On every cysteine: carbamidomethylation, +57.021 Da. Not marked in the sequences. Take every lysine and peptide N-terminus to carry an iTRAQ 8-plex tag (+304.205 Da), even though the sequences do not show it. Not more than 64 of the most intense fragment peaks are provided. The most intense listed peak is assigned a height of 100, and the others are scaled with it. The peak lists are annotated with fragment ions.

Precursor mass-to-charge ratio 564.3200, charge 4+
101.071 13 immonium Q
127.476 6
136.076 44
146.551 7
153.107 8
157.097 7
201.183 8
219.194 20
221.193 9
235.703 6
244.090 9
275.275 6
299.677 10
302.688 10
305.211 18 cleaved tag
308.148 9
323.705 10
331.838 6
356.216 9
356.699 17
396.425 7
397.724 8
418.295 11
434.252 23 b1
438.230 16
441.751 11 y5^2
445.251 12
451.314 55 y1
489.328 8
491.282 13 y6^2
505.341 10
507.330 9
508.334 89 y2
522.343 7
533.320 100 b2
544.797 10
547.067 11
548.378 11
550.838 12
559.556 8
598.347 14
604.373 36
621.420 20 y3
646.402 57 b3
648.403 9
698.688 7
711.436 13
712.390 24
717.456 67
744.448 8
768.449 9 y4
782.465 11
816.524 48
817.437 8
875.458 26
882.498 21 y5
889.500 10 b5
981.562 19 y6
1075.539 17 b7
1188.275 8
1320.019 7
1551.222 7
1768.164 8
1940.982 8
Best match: EVIQDADVVVNM(ox)IGK (prob. 99%)
Modifications: oxidation on M12
Formula: C84[13C]14H168N24[15N]2O31S
Calculated monoisotopic mass: 2253.2500 Da
Share of listed intensity explained: 42%
Bonds covered: 11 of 14
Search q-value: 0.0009
Protein: NAD-dependent epimerase/dehydratase domain-containing protein (PHATRDRAFT_17671, B7FQ48)
Residues: 118-132
Measured neutral mass: 2253.251 Da

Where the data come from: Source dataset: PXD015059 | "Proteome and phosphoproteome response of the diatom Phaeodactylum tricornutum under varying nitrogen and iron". The sample analysed here came from Phaeodactylum tricornutum. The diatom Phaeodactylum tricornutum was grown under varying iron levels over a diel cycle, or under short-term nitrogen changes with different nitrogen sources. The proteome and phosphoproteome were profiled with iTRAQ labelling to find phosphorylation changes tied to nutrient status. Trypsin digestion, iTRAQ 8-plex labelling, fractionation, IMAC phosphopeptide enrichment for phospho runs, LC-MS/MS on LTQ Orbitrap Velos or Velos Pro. Recorded for this sample: material: cells. Cleavage enzyme: trypsin. Spectra from LTQ Orbitrap Velos.